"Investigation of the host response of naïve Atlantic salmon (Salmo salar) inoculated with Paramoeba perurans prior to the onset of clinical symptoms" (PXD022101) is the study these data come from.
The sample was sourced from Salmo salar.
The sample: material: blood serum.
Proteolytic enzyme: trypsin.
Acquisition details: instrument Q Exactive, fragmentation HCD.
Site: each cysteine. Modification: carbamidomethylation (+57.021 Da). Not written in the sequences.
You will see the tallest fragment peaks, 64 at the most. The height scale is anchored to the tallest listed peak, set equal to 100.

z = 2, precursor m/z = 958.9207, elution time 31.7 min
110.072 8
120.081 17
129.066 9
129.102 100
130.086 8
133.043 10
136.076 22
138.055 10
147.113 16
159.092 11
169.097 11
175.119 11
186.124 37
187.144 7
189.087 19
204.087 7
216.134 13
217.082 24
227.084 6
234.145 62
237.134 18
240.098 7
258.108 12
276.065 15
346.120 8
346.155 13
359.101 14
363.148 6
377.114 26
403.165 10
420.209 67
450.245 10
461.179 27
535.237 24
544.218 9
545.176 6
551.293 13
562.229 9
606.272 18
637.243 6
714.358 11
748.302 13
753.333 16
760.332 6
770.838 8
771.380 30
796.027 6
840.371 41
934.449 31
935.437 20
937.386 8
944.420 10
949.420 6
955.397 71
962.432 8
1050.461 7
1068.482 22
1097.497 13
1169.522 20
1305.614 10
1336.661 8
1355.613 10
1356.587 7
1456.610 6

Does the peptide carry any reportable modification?
Yes. The peptide carries the following: deamidation on N9.

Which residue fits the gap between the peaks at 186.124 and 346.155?
The distance between the peaks is 160.031, which fits the residue mass of cysteine (C) with carbamidomethylation, 160.031.

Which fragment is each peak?
129.10	y1-H2O
955.40	y9
420.21	y4
234.15	y2
840.37	y8
186.12	b2
934.45	a8
461.18	b4
377.11	int CDT
535.24	y5
217.08	int DT
1068.48	y10
1169.52	y11
189.09	int DT-CO
606.27	y6
120.08	imm. F
753.33	y7
147.11	y1
276.07	int CD
359.10	int CDT-H2O
216.13	y2-H2O
346.16	b3
748.30	b6
169.10	b2-NH3
159.09	imm. W
1355.61	y12
944.42	b8-H2O
133.04	imm. C(cam)
562.23	b5
544.22	b5-H2O
130.09	y1-NH3
937.39	y9-H2O
962.43	b8
1050.46	y10-H2O

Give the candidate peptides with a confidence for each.
GKCDTWTIN[+0.9840]SFADGESK
How sure: confident, 99%
Other contenders: n/a

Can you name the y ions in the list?
y1, y2, y4, y5, y6, y7, y8, y9, y10, y11 and y12.

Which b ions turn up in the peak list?
b2, b3, b4, b5, b6 and b8.

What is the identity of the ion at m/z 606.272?
The ion y6 gives the peak at m/z 606.272; it corresponds to the last 6 residues (ADGESK), charge 1+.